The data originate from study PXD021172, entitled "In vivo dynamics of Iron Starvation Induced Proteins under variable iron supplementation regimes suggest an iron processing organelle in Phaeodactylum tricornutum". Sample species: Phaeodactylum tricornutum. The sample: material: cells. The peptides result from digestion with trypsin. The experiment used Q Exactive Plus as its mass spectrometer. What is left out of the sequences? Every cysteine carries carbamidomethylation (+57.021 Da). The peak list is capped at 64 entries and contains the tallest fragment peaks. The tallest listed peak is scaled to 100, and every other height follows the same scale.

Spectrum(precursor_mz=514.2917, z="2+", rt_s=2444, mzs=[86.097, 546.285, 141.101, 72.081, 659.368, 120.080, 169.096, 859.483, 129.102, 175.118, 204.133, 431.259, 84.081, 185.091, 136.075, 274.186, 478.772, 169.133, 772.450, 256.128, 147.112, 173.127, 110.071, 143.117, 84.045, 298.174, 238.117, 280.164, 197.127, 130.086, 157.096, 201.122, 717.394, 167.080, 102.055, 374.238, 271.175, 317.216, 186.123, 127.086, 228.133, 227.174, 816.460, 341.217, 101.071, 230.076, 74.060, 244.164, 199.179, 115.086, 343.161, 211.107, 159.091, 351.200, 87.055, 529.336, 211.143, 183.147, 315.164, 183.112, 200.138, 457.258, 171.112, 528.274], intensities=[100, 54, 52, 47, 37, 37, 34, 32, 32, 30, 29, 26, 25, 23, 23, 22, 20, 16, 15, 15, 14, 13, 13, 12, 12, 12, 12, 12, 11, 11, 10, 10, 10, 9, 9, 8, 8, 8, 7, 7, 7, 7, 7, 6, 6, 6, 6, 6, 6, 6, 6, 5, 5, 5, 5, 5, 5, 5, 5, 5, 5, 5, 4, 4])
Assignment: APSLLN[Deamidated]GGLGK
Confidence in the match: secure
Other possibilities: none found
Modifications: deamidation on N6
Chemical formula: C45H78N12O15
Bonds covered: 10 of 10
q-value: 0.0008
Protein's organism: Phaeodactylum tricornutum
Measured neutral mass: 1026.569 Da
Order not shown by the fragments: none
Peak annotations: 147.112 is y1 +K, 204.133 is y2 +G, 317.216 is y3 +L, 374.238 is y4 +G, 431.259 is y5 +G, 546.285 is y6 +N[Deamidated], 659.368 is y7 +L, 772.450 is y8 +L, 859.483 is y9 +S, 478.772 is y10^2 +P, 169.096 is b2 +AP, 256.128 is b3 +S, 129.102 is y1-18, 130.086 is y1-17, 186.123 is y2-18, 238.117 is b3-18, 351.200 is b4-18, 141.101 is a2, 228.133 is a3, 143.117 is int(GL-28), 157.096 is int(PS-28), 167.080 is int(PS-18), 171.112 is int(GL), 173.127 is int(SL-28), 183.112 is int(SL-18), 185.091 is int(PS), 199.179 is int(LL-28), 201.122 is int(SL), 227.174 is int(LL), 230.076 is int(N[Deamidated]GG), 280.164 is int(PSL-18), 298.174 is int(PSL), 343.161 is int(LN[Deamidated]GG), 84.081 is imm K-17, 86.097 is imm L/I